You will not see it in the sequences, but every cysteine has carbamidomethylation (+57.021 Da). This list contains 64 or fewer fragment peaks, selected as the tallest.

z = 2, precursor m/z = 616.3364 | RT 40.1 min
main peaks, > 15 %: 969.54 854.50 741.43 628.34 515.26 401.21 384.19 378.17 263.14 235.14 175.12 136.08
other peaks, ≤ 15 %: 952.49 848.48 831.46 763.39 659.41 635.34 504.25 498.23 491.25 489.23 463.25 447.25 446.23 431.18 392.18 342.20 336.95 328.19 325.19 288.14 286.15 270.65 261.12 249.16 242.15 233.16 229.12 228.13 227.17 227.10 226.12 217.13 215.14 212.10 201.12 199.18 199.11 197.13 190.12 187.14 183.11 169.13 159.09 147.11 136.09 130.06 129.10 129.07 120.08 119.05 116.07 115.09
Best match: YVDLLLNPER (firm, 99%)
Monoisotopic mass: 1230.6608 Da
Intensity explained: 83%
Neutral mass: 1230.658 Da
Ion assignments:
imm. Y	136.08
a2	235.14
y5	628.34
y8	969.54
b3	378.17
y6	741.43
y4	515.26
b2	263.14
y1	175.12
y3	401.21
y7	854.50
y3-NH3	384.19
LL-CO internal	199.18
y4-NH3	498.23
DL internal	229.12
DL-CO internal	201.12
b7	831.46
LL internal	227.17
b4	491.25
a4	463.25
DLL internal	342.20
PE internal	227.10
VDL internal	328.19
NP internal	212.10
LNP internal	325.19
LN internal	228.13
y2-H2O	286.15
PE-CO internal	199.11

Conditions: Organism of origin: Homo sapiens. Fragmentation | HCD.